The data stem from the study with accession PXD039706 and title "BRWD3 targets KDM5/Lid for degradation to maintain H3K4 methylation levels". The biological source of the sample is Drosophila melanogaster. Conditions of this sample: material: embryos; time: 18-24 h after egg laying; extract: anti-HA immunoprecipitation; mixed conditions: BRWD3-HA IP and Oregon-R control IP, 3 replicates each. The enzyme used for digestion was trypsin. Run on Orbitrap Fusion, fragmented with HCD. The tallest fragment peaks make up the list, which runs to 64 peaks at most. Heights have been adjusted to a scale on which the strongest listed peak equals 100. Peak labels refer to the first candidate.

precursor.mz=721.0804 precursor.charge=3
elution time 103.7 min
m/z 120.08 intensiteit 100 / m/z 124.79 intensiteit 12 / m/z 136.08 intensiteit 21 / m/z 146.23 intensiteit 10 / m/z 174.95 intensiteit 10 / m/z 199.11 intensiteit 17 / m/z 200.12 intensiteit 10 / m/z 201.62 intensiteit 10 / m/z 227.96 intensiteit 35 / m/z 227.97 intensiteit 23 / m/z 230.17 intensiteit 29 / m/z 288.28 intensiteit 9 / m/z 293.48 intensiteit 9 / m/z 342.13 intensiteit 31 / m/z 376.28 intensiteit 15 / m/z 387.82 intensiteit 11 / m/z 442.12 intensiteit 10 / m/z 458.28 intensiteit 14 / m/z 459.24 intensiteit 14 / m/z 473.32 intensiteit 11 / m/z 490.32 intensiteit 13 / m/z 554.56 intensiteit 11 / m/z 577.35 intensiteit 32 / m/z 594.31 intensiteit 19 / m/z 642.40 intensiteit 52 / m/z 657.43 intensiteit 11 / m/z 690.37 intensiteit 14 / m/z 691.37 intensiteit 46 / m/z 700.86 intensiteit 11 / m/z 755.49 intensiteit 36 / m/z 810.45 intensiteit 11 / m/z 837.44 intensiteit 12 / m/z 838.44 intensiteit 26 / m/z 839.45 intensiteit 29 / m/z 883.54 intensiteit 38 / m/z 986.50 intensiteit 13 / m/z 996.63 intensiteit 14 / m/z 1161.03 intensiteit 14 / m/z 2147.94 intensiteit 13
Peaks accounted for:
| m/z | ion |
|---|---|
| 642.40 | b(4) |
| 883.54 | b(6) |
| 755.49 | b(5) |
| 577.35 | y(3) |
| 230.17 | intact tag |
| 376.28 | y(1) |
| 996.63 | b(7) |
| 458.28 | b(2) |
| 490.32 | y(2) |
Proposed sequence: [TMT6plex]-VELALQLIDSC[Carbamidomethyl]ISNK[TMT6plex]
Probability correct: 0.99
Modified residues: a TMT 6/10/11-plex tag on the N-terminus, carbamidomethylation on C11 and a TMT 6/10/11-plex tag on K15 | Calculated monoisotopic mass: 2160.2230 Da | Precursor mass error: -1.7 ppm | Intensity explained: 30% | Backbone bonds with an ion: 8 of 14 | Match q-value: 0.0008 | From protein: GH09427p (CG6183, Q7JWE2) | Position in protein: 215-229